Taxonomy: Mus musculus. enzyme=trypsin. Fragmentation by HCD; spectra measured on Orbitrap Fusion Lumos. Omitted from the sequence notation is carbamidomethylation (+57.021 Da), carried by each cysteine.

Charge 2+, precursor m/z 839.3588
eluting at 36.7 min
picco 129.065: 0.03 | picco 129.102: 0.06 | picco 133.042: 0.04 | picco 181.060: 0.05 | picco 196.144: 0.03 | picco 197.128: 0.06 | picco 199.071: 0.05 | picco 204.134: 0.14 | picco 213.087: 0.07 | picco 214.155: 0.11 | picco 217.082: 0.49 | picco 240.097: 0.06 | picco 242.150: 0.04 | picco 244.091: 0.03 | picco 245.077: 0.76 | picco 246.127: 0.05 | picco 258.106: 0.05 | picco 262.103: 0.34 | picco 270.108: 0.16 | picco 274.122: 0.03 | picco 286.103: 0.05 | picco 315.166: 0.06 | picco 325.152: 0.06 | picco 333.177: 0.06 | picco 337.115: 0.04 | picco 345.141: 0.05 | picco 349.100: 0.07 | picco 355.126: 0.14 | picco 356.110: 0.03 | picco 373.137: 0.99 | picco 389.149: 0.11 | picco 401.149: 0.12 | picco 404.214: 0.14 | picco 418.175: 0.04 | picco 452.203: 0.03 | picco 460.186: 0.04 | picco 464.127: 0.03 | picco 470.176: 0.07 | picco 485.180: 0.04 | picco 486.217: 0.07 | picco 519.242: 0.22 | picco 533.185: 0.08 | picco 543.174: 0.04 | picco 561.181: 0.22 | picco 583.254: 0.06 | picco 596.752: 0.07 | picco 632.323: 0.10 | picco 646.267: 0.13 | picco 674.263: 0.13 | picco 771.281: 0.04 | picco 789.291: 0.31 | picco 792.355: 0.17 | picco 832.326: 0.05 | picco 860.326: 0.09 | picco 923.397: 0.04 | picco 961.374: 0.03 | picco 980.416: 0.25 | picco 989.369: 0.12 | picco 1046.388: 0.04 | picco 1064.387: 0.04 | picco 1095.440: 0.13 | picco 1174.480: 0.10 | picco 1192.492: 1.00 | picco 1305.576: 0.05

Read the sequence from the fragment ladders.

A neutral mass of 1676.703 Da follows from the precursor at m/z 839.3588 with charge 2+.

y series, read from the C-terminus, beginning at water plus a proton (19.018):
y2 204.134: +185.116 = a gap (could be G + K, in either order)
y3 333.177: +129.043 = E
y4 404.214: +71.037 = A
y5 519.242: +115.028 = D
y6 632.323: +113.081 = L/I
y7 792.355: +160.032 = C(+57.02)
y8 923.397: +131.042 = M
y9 980.416: +57.019 = G
y10 1095.440: +115.024 = D
y11 1192.492: +97.052 = P
y12 1305.576: +113.084 = L/I
From the last y ion to the whole peptide (MH+): 372.13 = residues not identified by this step

b ions in order from the N-terminus, measured from a proton (1.007):
b2 245.077: +244.070 = a gap (could be D + E, or M(+15.99) + P, in either order)
b3 373.137: +128.060 = Q
b4 486.217: +113.080 = L/I
b? 1046.388: +560.171 = residues not identified by this step

What the steps support is [244.070]QLPDGMCLDAE[185.116]; they leave the rest open. Leu and Ile weigh the same, so both are written L.

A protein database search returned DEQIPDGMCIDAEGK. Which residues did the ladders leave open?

- DE: calculated 244.070, observed 244.070
- GK: calculated 185.116, observed 185.116
The whole peptide comes to 1676.702 Da, against 1676.703 measured.

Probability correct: 99%
Marked peaks: 204.134 y2; 333.177 y3; 404.214 y4; 519.242 y5; 632.323 y6; 792.355 y7; 923.397 y8; 980.416 y9; 1095.440 y10; 1192.492 y11; 596.752 y11 2+; 1305.576 y12; 245.077 b2; 373.137 b3; 486.217 b4; 1046.388 b9; 129.102 y1-H2O; 315.166 y3-H2O; 1174.480 y11-H2O; 355.126 b3-H2O; 356.110 b3-NH3; 217.082 a2; 345.141 a3; 213.087 int(PD); 214.155 int(QI-CO); 240.097 int(EQ-H2O); 242.150 int(QI); 246.127 int(CI-CO); 258.106 int(EQ); 270.108 int(PDG); 274.122 int(CI); 349.100 int(GMC); 389.149 int(CID); 401.149 int(PDGM); 460.186 int(CIDA); 464.127 int(DGMC); 561.181 int(PDGMC); 674.263 int(PDGMCI); 133.042 imm(C(cam))